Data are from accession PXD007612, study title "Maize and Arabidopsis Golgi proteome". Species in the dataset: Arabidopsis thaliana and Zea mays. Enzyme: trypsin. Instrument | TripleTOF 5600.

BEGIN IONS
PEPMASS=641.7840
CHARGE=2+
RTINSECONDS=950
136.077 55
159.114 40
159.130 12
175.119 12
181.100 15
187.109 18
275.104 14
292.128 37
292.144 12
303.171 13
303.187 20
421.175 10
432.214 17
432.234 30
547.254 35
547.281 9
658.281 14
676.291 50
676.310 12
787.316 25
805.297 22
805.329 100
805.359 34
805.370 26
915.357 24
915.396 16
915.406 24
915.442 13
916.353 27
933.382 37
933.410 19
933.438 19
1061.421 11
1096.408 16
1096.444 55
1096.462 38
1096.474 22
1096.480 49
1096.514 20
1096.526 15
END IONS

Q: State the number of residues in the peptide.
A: A total of 10 residues.

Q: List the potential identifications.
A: SVYQEEDEQR
P(correct): 0.99

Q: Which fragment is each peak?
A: 175.119: y1 | 303.171: y2 | 432.214: y3 | 547.254: y4 | 676.291: y5 | 805.329: y6 | 933.382: y7 | 1096.462: y8 | 187.109: b2 | 658.281: y5-H2O | 787.316: y6-H2O | 915.396: y7-H2O | 916.353: y7-NH3 | 159.114: a2 | 292.128: internal YQ | 421.175: internal YQE | 136.077: Imm-Y